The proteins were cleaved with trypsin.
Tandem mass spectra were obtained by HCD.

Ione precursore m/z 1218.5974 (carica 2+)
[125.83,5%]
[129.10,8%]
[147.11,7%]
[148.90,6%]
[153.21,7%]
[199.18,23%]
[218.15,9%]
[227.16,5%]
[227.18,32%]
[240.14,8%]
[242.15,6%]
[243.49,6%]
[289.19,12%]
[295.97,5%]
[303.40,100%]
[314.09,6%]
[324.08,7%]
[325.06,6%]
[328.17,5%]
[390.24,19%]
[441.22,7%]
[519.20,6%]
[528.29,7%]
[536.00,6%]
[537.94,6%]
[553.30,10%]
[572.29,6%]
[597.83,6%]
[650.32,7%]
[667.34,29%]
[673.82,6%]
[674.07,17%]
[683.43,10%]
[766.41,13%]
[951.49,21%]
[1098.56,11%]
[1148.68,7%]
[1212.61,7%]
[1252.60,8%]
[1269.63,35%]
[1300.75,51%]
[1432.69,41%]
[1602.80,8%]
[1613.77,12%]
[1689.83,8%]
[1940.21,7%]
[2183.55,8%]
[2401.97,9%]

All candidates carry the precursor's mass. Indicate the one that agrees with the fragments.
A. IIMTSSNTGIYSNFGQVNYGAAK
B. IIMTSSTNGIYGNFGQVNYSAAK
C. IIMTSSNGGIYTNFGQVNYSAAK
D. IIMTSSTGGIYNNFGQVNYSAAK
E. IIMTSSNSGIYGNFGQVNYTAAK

Candidate E: IIMTSSNSGIYGNFGQVNYTAAK.

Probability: 0.99
Annotated peaks:
ion	m/z
y1	147.11
y2	218.15
y3	289.19
y4	390.24
y5	553.30
y6	667.34
y7	766.41
y9	951.49
y10	1098.56
y11	1212.61
y12	1269.63
y13	1432.69
y15	1602.80
y16	1689.83
b2	227.18
y1-H2O	129.10
y6-NH3	650.32
y12-NH3	1252.60
b5-H2O	528.29
a2	199.18